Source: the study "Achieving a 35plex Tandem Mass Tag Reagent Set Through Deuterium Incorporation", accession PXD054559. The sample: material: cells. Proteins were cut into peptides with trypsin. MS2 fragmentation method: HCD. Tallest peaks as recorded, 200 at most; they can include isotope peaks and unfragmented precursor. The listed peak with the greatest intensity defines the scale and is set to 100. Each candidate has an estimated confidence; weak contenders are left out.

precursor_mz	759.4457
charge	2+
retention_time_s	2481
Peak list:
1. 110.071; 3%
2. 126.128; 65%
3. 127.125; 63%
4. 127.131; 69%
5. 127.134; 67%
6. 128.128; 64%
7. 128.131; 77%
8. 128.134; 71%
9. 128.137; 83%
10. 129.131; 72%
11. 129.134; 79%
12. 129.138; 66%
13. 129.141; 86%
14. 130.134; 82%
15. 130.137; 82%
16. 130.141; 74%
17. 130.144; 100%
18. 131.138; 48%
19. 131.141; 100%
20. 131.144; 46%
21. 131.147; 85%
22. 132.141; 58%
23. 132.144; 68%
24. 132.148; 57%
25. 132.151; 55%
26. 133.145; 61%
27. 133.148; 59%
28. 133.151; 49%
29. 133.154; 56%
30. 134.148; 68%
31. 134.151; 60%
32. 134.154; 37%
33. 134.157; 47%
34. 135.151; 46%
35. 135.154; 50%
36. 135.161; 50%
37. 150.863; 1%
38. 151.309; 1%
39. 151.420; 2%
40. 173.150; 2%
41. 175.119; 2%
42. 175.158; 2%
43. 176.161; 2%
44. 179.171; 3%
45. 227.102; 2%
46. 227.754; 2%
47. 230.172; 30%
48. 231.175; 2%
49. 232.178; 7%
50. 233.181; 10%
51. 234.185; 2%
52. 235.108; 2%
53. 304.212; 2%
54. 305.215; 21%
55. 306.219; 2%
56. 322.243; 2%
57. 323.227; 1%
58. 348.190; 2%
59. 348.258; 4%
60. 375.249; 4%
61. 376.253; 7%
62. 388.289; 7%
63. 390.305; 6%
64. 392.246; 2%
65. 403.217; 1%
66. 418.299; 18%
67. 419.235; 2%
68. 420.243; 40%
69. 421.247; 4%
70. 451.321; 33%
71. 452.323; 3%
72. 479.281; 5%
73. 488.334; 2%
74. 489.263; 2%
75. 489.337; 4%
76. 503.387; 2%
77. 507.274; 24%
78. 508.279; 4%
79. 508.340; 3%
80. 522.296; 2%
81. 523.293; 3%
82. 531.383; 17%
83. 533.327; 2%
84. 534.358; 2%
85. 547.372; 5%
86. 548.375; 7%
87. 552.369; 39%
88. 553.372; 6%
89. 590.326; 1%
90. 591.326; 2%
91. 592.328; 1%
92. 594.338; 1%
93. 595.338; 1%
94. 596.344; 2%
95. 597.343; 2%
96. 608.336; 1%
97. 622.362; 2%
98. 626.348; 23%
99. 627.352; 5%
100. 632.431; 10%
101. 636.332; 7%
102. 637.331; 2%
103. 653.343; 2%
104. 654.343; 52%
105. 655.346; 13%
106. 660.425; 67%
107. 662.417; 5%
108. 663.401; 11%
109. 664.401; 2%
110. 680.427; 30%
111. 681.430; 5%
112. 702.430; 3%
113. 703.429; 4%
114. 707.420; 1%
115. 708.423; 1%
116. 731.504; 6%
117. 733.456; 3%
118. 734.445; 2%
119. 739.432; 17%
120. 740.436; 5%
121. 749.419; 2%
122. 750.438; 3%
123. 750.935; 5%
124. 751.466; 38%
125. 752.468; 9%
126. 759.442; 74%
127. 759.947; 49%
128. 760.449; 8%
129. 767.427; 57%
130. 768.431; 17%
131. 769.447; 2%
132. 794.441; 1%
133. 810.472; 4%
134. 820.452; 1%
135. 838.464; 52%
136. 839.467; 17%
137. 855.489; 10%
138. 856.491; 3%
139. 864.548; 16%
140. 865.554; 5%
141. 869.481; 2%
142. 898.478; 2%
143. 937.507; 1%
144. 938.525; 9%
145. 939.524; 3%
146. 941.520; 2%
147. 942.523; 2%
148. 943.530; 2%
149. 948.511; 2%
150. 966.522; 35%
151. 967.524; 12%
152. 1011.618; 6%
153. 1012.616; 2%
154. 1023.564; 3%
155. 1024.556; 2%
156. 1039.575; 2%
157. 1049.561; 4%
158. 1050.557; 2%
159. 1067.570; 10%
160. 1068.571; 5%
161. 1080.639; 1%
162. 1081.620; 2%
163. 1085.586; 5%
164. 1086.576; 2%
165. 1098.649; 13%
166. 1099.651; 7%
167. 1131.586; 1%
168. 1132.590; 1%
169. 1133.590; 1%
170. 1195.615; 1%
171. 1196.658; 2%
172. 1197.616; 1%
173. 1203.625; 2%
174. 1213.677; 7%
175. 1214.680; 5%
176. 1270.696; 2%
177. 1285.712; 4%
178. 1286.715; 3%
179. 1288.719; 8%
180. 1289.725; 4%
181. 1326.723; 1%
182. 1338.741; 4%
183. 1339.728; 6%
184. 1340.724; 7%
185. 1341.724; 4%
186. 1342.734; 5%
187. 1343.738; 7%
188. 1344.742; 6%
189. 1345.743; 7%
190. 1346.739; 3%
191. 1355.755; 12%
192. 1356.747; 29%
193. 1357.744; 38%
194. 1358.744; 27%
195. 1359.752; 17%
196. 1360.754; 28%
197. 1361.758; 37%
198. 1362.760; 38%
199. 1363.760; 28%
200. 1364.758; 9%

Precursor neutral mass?
It comes to 1516.877 Da, via (m/z − 1.00728) × 2.

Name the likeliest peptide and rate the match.
[+304.2071]-DSFLAQTK[+304.2071] 99%

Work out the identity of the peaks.
- y_1 +K[+304.2071], 451.321
- y_2 +T, 552.369
- y_3 +Q, 680.427
- y_4 +A, 751.466
- y_5 +L, 864.548
- y_6 +F, 1011.618
- y_7 +S, 1098.649
- b_1 +[+304.2071]-D, 420.243
- b_2 +S, 507.274
- b_3 +F, 654.343
- b_4 +L, 767.427
- b_5 +A, 838.464
- b_6 +Q, 966.522
- b_7 +T, 1067.570
- y_2-H2O, 534.358
- y_3-H2O, 662.417
- y_3-NH3, 663.401
- y_4-H2O, 733.456
- y_4-NH3, 734.445
- y_7-H2O, 1080.639
- y_7-NH3, 1081.620
- b_2-H2O, 489.263
- b_3-H2O, 636.332
- b_4-H2O, 749.419
- b_5-H2O, 820.452
- b_6-H2O, 948.511
- b_7-H2O, 1049.561
- a_1, 392.246
- a_2, 479.281
- a_3, 626.348
- a_4, 739.432
- a_5, 810.472
- a_6, 938.525
- a_7, 1039.575
- p-H2O^2+, 750.438
- p-NH3^2+, 750.935
- p^2+, 759.442
- int(SF), 235.108
- int(SFL), 348.190
- intact tag, 305.215
- tag reporter, 126.128
- tag reporter, 127.125
- tag reporter, 127.131
- tag reporter, 127.134
- tag reporter, 128.128
- tag reporter, 128.131
- tag reporter, 128.134
- tag reporter, 128.137
- tag reporter, 129.131
- tag reporter, 129.134
- tag reporter, 129.138
- tag reporter, 129.141
- tag reporter, 130.134
- tag reporter, 130.137
- tag reporter, 130.141
- tag reporter, 130.144
- tag reporter, 131.138
- tag reporter, 131.141
- tag reporter, 131.144
- tag reporter, 131.147
- tag reporter, 132.141
- tag reporter, 132.144
- tag reporter, 132.148
- tag reporter, 132.151
- tag reporter, 133.145
- tag reporter, 133.148
- tag reporter, 133.151
- tag reporter, 133.154
- tag reporter, 134.148
- tag reporter, 134.151
- tag reporter, 134.154
- tag reporter, 134.157
- tag reporter, 135.151
- tag reporter, 135.154
- tag reporter, 135.161
- intact tag iso1, 306.219
- b_1 iso1, 421.247
- y_1 iso1, 452.323
- b_2 iso1, 508.279
- y_2 iso1, 553.372
- a_3 iso1, 627.352
- b_3-H2O iso1, 637.331
- b_3 iso1, 655.346
- y_3-NH3 iso1, 664.401
- y_3 iso1, 681.430
- a_4 iso1, 740.436
- y_4 iso1, 752.468
- p^2+ iso1, 759.947
- p^2+ iso2, 760.449
- b_4 iso1, 768.431
- b_5 iso1, 839.467
- y_5 iso1, 865.554
- a_6 iso1, 939.524
- b_6 iso1, 967.524
- y_6 iso1, 1012.616
- b_7-H2O iso1, 1050.557
- b_7 iso1, 1068.571
- y_7 iso1, 1099.651

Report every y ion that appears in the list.
y1, y2, y3, y4, y5, y6 and y7.

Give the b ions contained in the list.
b1, b2, b3, b4, b5, b6 and b7.